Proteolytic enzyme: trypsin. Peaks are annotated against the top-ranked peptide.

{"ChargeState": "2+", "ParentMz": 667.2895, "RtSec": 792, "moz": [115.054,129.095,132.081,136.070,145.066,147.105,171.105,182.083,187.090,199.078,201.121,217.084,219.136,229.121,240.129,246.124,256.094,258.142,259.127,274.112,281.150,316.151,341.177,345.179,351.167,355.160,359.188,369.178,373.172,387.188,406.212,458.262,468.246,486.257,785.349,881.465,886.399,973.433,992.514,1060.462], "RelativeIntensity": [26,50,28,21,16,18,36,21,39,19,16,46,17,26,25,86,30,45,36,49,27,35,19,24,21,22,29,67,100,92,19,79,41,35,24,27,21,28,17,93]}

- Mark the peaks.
  406.212: y3
785.349: y6
886.399: y7
973.433: y8
1060.462: y9
258.142: y2-NH3
246.124: a2

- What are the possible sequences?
  - SWSSTSYEMQK	0.99

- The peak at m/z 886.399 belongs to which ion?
  You are looking at y7 at m/z 886.399, which corresponds to the last 7 residues (TSYEMQK), charge 1+.

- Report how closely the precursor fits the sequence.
  The calculated value is m/z 667.2901, and the resulting error is -0.9 ppm.

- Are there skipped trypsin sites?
  Count: 0.

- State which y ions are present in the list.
  y3, y6, y7, y8 and y9.